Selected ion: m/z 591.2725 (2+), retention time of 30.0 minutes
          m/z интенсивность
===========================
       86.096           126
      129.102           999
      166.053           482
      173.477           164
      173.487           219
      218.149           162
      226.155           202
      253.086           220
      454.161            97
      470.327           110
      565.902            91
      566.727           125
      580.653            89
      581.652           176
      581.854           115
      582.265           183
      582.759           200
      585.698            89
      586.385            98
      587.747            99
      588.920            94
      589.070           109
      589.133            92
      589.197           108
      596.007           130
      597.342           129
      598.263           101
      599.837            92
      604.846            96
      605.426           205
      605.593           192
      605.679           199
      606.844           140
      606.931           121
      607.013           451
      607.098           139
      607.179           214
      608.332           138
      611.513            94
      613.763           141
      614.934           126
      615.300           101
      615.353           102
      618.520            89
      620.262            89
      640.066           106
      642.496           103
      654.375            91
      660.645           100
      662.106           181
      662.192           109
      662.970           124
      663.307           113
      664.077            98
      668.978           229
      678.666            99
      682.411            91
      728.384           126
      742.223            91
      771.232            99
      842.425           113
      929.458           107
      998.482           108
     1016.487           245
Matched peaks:
m/z 166.05: y1+
m/z 1016.49: b9+
m/z 253.09: y2+
m/z 582.76: parent-NH3++
m/z 582.27: parent-H2O++
m/z 728.38: b6+
m/z 86.10: imm(L/I)
m/z 842.43: b7+
m/z 998.48: b9-H2O+
m/z 929.46: b8+
m/z 615.30: b5+
m/z 454.16: y4+
Shortlist:
- KLEEDINSSM[Oxidation] | very high, 99%
Elemental formula: C47H80N12O21S | Theoretical neutral mass: 1180.5282 Da | Bonds covered: 5 of 9 | Protein: Poly(rC)-binding protein 1 (PCBP1, Q15365) | Position in protein: 78-87 | Order not shown by the fragments: K1-D5

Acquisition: The sample analysed here came from Homo sapiens. Recorded for this sample: run type: fraction series; strain: SK-N-MC expressing HLA-A*02:01; material: cells; health: Ewing sarcoma; treatment: interferon gamma; dose: 100 IU/mL; time: 24 h; extract: HLA class I peptides (bb7.2 immunoprecipitation); fraction: 4. These are peptides measured without any protease digest. Acquired on Orbitrap Fusion with HCD.